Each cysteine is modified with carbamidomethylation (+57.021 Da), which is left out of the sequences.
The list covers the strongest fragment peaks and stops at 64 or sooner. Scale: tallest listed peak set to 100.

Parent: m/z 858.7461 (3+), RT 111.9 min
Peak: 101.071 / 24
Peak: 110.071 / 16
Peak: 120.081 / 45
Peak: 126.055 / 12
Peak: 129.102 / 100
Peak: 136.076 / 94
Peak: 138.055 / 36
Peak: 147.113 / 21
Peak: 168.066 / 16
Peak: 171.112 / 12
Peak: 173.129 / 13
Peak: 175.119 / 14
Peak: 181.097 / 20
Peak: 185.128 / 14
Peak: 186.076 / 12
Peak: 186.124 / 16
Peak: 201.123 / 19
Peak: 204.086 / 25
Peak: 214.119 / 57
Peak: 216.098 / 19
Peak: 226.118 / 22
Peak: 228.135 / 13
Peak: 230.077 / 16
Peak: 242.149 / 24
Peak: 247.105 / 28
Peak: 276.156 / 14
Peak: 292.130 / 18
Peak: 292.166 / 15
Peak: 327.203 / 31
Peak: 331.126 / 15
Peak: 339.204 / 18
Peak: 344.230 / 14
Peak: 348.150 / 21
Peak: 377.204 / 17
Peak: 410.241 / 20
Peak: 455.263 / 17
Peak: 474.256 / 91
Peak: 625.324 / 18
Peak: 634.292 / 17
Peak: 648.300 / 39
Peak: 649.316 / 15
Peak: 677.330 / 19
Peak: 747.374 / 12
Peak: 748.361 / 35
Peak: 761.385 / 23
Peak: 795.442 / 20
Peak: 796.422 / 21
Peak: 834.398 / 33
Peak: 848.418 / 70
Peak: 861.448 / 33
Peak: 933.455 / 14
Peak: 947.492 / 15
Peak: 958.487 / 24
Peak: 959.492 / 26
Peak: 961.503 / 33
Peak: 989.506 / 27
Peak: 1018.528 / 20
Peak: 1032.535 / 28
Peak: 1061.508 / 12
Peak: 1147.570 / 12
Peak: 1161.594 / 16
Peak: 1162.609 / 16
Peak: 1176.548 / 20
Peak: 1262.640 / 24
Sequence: AGKYEQAIQCYTE(me)AISLCPTEK
Posterior probability: 75%
Neutral mass: 2573.216 Da
What each peak is:
Peak: 101.071 / 24 a2
Peak: 110.071 / 16 n/a
Peak: 120.081 / 45 b3-H2O++
Peak: 126.055 / 12 n/a
Peak: 129.102 / 100 y1-H2O
Peak: 136.076 / 94 immonium Y
Peak: 138.055 / 36 n/a
Peak: 147.113 / 21 y1
Peak: 168.066 / 16 n/a
Peak: 171.112 / 12 n/a
Peak: 173.129 / 13 n/a
Peak: 175.119 / 14 n/a
Peak: 181.097 / 20 n/a
Peak: 185.128 / 14 n/a
Peak: 186.076 / 12 n/a
Peak: 186.124 / 16 n/a
Peak: 201.123 / 19 n/a
Peak: 204.086 / 25 n/a
Peak: 214.119 / 57 n/a
Peak: 216.098 / 19 n/a
Peak: 226.118 / 22 n/a
Peak: 228.135 / 13 n/a
Peak: 230.077 / 16 n/a
Peak: 242.149 / 24 n/a
Peak: 247.105 / 28 n/a
Peak: 276.156 / 14 y2
Peak: 292.130 / 18 n/a
Peak: 292.166 / 15 n/a
Peak: 327.203 / 31 n/a
Peak: 331.126 / 15 n/a
Peak: 339.204 / 18 n/a
Peak: 344.230 / 14 n/a
Peak: 348.150 / 21 n/a
Peak: 377.204 / 17 y3
Peak: 410.241 / 20 n/a
Peak: 455.263 / 17 n/a
Peak: 474.256 / 91 y4
Peak: 625.324 / 18 n/a
Peak: 634.292 / 17 y5
Peak: 648.300 / 39 b11-NH3++
Peak: 649.316 / 15 n/a
Peak: 677.330 / 19 b6
Peak: 747.374 / 12 y6
Peak: 748.361 / 35 b7
Peak: 761.385 / 23 n/a
Peak: 795.442 / 20 n/a
Peak: 796.422 / 21 n/a
Peak: 834.398 / 33 y7
Peak: 848.418 / 70 n/a
Peak: 861.448 / 33 b8
Peak: 933.455 / 14 n/a
Peak: 947.492 / 15 y8
Peak: 958.487 / 24 n/a
Peak: 959.492 / 26 n/a
Peak: 961.503 / 33 n/a
Peak: 989.506 / 27 b9
Peak: 1018.528 / 20 y9
Peak: 1032.535 / 28 n/a
Peak: 1061.508 / 12 n/a
Peak: 1147.570 / 12 n/a
Peak: 1161.594 / 16 y10
Peak: 1162.609 / 16 n/a
Peak: 1176.548 / 20 n/a
Peak: 1262.640 / 24 y11

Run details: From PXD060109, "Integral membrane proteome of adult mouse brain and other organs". Taxonomy: Mus musculus. Sample conditions: genotype: wild type; material: bladder; extract: integral membrane fraction (carbonate-extracted); time: adult. The peptides result from digestion with trypsin.